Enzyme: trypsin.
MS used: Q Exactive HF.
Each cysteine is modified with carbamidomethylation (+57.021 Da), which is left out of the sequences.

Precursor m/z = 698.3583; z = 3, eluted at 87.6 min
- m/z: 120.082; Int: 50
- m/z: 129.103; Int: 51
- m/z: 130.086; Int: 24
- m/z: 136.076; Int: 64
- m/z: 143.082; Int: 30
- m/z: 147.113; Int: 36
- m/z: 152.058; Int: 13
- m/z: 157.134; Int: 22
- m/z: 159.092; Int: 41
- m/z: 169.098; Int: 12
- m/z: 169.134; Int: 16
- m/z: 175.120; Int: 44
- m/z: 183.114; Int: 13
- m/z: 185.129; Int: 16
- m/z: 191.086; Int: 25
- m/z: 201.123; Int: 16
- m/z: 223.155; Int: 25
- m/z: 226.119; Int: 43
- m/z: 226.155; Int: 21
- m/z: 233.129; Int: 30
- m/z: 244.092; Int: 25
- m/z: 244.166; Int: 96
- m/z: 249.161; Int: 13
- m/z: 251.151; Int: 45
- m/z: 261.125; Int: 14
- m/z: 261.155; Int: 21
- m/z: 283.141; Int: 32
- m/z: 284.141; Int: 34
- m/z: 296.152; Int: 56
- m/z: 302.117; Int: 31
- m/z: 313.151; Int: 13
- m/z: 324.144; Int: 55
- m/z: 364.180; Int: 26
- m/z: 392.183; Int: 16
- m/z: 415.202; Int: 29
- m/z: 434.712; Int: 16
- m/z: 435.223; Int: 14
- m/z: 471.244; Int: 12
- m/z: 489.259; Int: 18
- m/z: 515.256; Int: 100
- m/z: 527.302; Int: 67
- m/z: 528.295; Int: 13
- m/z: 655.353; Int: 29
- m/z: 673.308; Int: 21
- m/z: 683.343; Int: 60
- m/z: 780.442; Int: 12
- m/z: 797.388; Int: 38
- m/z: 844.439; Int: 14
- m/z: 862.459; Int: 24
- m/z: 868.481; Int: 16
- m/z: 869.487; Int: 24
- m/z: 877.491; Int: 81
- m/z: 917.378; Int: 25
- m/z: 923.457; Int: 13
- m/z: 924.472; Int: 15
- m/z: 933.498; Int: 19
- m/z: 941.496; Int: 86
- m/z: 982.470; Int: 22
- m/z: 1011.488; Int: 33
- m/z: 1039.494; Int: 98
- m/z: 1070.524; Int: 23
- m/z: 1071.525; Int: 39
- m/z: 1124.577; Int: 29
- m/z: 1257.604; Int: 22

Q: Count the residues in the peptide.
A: 21 residues.

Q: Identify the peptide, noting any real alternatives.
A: RAESAPANAGGGLPGM[Oxidation]LPWPK 0.99

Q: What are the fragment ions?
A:
515.256: b5
1039.494: b12
244.166: y2
941.496: y8
877.491: y8-CH4SO
527.302: y4
683.343: b7
129.103: y1-H2O
159.092: immonium W
797.388: b8
147.113: y1
283.141: internal PAN
302.117: internal PGM[Oxidation]
655.353: a7
415.202: internal LPGM[Oxidation]
130.086: y1-NH3
982.470: b11
226.155: y2-H2O
434.712: b9++
924.472: y8-NH3
844.439: y7
780.442: y7-CH4SO
471.244: y8++